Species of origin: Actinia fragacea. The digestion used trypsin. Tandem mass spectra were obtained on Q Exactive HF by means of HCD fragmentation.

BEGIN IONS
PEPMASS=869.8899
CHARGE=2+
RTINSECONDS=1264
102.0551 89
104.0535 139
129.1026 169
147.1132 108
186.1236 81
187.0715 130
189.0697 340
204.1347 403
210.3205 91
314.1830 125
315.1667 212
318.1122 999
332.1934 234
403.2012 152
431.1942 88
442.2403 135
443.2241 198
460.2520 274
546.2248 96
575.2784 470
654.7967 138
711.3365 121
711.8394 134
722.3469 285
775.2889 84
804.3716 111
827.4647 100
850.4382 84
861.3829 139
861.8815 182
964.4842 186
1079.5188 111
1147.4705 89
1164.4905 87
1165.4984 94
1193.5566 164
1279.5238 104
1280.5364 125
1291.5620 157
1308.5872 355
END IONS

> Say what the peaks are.
b(3) 318.1122
y(5) 575.2784
y(2) 204.1347
y(11) 1308.5872
b(2) 189.0697
y(6) 722.3469
y(4) 460.2520
y(3) 332.1934
y(3)-NH3 315.1667
y(4)-NH3 443.2241
y(8) 964.4842
p-NH3(2+) iso1 861.8815
y(1)-H2O 129.1026
y(10) 1193.5566
y(11)-NH3 1291.5620
a(4) 403.2012
p-NH3(2+) 861.3829
imm. M 104.0535
y(11)(2+) 654.7967
y(4)-H2O 442.2403
y(12)(2+) iso1 711.8394
GE internal 187.0715
b(11) iso1 1280.5364
y(3)-H2O 314.1830
y(12)(2+) 711.3365
y(9) 1079.5188
y(14)(2+) 804.3716
y(1) 147.1132
b(11) 1279.5238
b(5) 546.2248
b(10) iso1 1165.4984
imm. E 102.0551
b(10)-NH3 1147.4705
b(4) 431.1942
b(10) 1164.4905
y(7) 850.4382
b(7) 775.2889
y(2)-H2O 186.1236

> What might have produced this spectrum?
MGEIDNDNKFN[+0.9840]QQGK [almost certain, 99%]

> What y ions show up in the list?
y1, y2, y3, y4, y5, y6, y7, y8, y9, y10, y11, y12 and y14.

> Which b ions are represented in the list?
b2, b3, b4, b5, b7, b10 and b11.